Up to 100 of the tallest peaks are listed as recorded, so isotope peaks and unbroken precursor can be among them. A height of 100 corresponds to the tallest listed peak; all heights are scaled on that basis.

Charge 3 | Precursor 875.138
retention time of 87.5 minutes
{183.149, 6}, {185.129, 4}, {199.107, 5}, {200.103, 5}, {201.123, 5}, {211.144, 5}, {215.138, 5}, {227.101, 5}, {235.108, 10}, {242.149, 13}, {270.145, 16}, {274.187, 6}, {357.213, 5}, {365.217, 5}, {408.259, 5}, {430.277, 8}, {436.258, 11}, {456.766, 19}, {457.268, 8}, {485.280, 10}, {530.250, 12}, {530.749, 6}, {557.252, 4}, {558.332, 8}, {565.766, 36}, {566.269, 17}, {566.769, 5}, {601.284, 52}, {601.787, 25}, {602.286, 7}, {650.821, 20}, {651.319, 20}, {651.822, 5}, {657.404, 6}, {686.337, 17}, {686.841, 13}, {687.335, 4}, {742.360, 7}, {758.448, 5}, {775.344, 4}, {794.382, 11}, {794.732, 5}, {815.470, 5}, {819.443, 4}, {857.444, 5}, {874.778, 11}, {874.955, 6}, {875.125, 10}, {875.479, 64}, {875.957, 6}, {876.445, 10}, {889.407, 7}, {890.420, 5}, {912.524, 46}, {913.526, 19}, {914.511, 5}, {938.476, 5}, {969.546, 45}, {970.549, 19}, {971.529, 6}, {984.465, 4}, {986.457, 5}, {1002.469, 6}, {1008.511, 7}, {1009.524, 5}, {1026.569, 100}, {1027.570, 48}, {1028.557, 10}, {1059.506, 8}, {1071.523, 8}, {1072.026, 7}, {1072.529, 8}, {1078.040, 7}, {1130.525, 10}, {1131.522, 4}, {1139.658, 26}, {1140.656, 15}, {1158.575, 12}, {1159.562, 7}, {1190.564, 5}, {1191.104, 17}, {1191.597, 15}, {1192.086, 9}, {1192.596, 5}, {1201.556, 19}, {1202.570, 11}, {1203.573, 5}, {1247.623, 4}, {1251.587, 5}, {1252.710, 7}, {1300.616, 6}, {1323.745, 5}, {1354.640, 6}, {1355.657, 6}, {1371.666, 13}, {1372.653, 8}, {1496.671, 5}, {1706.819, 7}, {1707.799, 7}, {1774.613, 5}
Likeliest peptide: GM[Oxidation]GSGQLQNLGAAVAILGGPGTVQGVVR
Match confidence: firm, 99%
Could also be: -
PTMs: oxidation on M2
Calculated mass: 2622.3912 Da
Species: Homo sapiens
Precursor neutral mass: 2622.392 Da
Residues the ladder does not order: G1-Q8, N9-L10, G25-V26, V27-R28
Labelled peaks:
y11: 1026.569
y11 iso1: 1027.570
y9: 912.524
y10: 969.546
y12: 1139.658
b13: 1201.556
y9++: 456.766
y10 iso1: 970.549
y9 iso1: 913.526
y12 iso1: 1140.656
b15: 1371.666
internal-QL: 242.149
y10++: 485.280
b12: 1130.525
y4: 430.277
y9++ iso1: 457.268
y5: 558.332
b11: 1059.506
b10: 1002.469
b15-NH3: 1354.640
y2: 274.187
b14: 1300.616
y6: 657.404
internal-TV: 201.123
internal-GAA: 200.103
y7: 758.448
y8: 815.470
internal-AI: 185.129
b12 iso1: 1131.522
b10-H2O: 984.465
b8: 775.344

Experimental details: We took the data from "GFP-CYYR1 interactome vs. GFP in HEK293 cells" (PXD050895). The material is from Homo sapiens. Sample details: strain: HEK293; material: cell lysate; extract: GFP-Trap affinity pull-down. Proteins were subjected to digestion with trypsin. Spectra from Q Exactive HF-X, fragmentation method HCD.